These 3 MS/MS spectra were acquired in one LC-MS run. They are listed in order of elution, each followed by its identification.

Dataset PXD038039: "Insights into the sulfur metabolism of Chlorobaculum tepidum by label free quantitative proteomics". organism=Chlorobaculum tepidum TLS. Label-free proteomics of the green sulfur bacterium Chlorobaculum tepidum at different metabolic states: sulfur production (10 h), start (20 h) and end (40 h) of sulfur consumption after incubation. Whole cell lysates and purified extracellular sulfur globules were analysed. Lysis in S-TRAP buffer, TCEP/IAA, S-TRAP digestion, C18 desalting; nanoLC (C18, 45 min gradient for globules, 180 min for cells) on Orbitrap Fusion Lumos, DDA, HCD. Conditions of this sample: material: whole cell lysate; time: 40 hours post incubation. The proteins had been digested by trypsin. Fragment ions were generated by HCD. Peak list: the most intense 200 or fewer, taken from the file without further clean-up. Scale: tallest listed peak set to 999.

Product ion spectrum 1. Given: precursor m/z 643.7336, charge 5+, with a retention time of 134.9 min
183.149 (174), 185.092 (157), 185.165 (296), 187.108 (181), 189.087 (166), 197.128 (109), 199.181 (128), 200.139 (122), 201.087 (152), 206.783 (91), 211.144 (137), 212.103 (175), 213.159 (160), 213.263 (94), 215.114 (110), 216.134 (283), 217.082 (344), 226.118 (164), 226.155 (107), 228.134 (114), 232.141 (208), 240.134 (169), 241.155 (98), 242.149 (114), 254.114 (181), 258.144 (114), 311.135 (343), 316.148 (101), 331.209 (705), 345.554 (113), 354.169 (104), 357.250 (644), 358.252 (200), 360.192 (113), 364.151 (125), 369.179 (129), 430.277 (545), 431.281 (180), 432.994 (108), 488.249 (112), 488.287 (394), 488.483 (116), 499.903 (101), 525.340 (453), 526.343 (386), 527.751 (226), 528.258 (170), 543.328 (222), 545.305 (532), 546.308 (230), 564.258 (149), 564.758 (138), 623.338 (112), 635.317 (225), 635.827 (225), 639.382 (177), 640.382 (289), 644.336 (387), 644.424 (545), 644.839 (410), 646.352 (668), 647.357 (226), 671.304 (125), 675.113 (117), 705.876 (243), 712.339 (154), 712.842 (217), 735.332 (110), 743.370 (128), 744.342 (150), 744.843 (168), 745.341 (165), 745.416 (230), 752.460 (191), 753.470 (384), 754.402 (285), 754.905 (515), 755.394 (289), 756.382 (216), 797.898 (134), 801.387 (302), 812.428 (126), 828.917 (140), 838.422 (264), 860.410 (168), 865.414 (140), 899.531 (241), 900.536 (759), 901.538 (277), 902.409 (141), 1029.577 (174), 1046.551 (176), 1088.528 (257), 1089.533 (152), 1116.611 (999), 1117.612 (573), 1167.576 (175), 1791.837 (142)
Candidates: {"SKPSTM(ox)SLVAHNLPNNPPRWPEVTDVVGR": "90%"}
Molecular formula: C140H224N42O43S
Calculated mass: 3213.6353 Da
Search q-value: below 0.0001
Stretches of unproven order: S1-K2, P3-S7, L8-N12, L13-N16, P18-E22, G28-R29
Peak assignments:
| m/z | ion |
|---|---|
| 232.141 | y2 |
| 331.209 | y3 |
| 430.277 | y4 |
| 545.305 | y5 |
| 646.352 | y6 |
| 745.416 | y7 |
| 705.876 | y12++ |
| 754.402 | y13++ |
| 216.134 | b2 |
| 735.332 | b7 |
| 635.317 | b12++ |
| 215.114 | y2-NH3 |
| 316.148 | int VTD |
| 431.281 | y4 13C |
| 546.308 | y5 13C |
| 647.357 | y6 13C |
| 754.905 | y13++ 13C |
Apparently also in the isolation window: GISEFLNPAPLK, 2+, precursor 643.36. Ions: b3 258.144, y3 357.250, y5 525.340, y6 639.382, y8 899.531

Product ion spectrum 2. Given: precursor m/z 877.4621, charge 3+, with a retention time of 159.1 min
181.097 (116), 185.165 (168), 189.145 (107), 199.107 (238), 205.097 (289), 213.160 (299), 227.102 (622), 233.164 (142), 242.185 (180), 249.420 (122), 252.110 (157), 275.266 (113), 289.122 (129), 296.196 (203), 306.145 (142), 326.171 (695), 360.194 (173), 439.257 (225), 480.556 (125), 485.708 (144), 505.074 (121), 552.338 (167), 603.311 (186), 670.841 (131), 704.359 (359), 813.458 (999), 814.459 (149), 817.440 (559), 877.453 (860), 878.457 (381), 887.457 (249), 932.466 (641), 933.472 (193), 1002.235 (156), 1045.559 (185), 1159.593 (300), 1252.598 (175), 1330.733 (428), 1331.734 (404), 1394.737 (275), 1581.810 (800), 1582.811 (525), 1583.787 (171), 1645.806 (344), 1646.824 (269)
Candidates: {"FGTPEVILKPM(ox)LENLDLTEEVAR": "90%"}
Molecular formula: C117H192N28O38S
Calculated mass: 2629.3673 Da
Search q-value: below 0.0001
Stretches of unproven order: F1-G2, P4-L8, P10-E13, E19-R23
Peak assignments:
| m/z | ion |
|---|---|
| 603.311 | y5 |
| 704.359 | y6 |
| 817.440 | y7 |
| 932.466 | y8 |
| 1045.559 | y9 |
| 1159.593 | y10 |
| 1645.806 | y14 |
| 887.457 | y15++ |
| 205.097 | b2 |
| 306.145 | b3 |
| 1581.810 | y14-CH4SO |
| 326.171 | int PEV |
| 439.257 | int PEVI |
| 552.338 | int PEVIL |
| 933.472 | y8 13C |
| 1582.811 | y14-CH4SO 13C |

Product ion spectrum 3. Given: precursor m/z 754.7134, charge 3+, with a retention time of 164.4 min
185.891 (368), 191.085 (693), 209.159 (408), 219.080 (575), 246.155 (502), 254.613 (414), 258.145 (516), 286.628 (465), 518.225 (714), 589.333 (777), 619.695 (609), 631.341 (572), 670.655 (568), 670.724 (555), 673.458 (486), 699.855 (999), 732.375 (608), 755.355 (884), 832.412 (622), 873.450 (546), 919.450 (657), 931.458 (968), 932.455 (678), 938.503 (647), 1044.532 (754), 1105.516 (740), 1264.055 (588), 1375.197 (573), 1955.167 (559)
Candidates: {"SMAEKLAAELLDASNEQGASVK": "90%"}
Molecular formula: C94H160N26O36S
Calculated mass: 2261.1209 Da
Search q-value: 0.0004
Stretches of unproven order: S1-M2, A3-E9, D12-A13, N15-E16, Q17-K22
Peak assignments:
| m/z | ion |
|---|---|
| 589.333 | y6 |
| 832.412 | y8 |
| 919.450 | y9 |
| 1105.516 | y11 |
| 219.080 | b2 |
| 931.458 | b9 |
| 1044.532 | b10 |
| 191.085 | a2 |
| 258.145 | int ASV |
| 932.455 | b9 13C |